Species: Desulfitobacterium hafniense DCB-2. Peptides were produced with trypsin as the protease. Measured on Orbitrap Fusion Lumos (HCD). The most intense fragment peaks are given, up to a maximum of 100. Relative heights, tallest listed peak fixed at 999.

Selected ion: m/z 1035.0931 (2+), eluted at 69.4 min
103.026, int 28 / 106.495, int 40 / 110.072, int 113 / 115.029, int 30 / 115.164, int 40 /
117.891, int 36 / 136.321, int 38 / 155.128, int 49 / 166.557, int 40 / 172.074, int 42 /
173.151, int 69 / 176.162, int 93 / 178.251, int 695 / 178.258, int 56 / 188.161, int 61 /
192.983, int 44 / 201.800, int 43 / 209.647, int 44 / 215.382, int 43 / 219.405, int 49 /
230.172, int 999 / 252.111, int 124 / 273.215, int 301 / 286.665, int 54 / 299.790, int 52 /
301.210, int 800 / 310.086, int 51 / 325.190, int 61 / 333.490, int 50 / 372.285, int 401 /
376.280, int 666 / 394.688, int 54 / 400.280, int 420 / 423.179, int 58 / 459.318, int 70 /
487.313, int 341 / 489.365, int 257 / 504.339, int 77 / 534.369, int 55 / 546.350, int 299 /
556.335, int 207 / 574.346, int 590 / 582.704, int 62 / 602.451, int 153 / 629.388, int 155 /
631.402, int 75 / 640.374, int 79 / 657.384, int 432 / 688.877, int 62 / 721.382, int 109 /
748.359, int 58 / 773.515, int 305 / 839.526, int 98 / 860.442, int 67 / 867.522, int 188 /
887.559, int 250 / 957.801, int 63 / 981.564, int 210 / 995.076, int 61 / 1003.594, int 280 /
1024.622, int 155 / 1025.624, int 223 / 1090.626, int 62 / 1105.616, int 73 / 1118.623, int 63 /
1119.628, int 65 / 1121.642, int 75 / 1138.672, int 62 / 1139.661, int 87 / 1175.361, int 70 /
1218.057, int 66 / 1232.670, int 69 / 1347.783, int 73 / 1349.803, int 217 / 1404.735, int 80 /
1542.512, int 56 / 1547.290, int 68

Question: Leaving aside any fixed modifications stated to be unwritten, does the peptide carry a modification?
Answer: Yes. To be listed: a TMT 6/10/11-plex tag on the N-terminus, oxidation on M5 and a TMT 6/10/11-plex tag on K15.

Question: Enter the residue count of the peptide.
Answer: Number of residues: 15.

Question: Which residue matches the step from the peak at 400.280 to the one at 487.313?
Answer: For a gap of 87.033, the match is serine (S), with residue mass 87.032.

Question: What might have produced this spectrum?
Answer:
- (tmt)-AVSSM(ox)PLNHNGNLIK(tmt) (confident, 99%)

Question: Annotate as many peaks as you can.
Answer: y1 (376.280) | y2 (489.365) | y3 (602.451) | y5 (773.515) | y6 (887.559) | y7 (1024.622) | y8 (1138.672) | b1 (301.210) | b2 (400.280) | b3 (487.313) | b4 (574.346) | b5 (721.382) | y8-NH3 (1121.642) | b4-H2O (556.335) | b5-CH4SO (657.384) | b7-CH4SO (867.522) | b8-CH4SO (981.564) | b9-CH4SO (1118.623) | b10-CH4SO (1232.670) | a1 (273.215) | a2 (372.285) | a3 (459.318) | a4 (546.350) | internal-NG (172.074) | internal-NH (252.111) | internal-PLN (325.190) | internal-NHNG (423.179) | immonium H (110.072) | tag ion (230.172) | b9-CH4SO M+1 (1119.628)

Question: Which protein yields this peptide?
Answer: Peptidase M29 aminopeptidase II (Dhaf_2902, B8FYK2), residues 263 to 277.